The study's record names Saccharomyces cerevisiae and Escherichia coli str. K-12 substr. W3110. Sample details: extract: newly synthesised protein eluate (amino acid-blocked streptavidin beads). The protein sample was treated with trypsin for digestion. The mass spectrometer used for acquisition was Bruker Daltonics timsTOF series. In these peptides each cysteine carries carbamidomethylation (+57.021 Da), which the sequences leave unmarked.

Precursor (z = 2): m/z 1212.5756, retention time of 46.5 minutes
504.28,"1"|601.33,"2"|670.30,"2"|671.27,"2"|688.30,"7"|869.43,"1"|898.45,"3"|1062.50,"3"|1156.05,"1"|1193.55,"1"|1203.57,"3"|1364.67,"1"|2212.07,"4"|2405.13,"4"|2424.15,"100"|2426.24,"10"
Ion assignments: 504.28 y(4), 1062.50 y(10), 1193.55 y(11), 1156.05 y(22)²⁺, 688.30 b(7), 898.45 b(9), 670.30 b(7)-H2O, 671.27 b(7)-NH3, 1203.57 parent-H2O²⁺, 2424.15 parent
Top hit: ISGNGCVPIYGLMEDAATAEISR [0.90]
Modified residues: only the fixed ones
Chemical formula: C102H166N28O36S2
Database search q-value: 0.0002
Protein: Malate synthase A (aceB, P08997)
Peptide ends: one end was not made by the enzyme
Residues whose order the peaks leave open: S2-V7, P8-I9, Y10-L12, E14-A19, E20-R23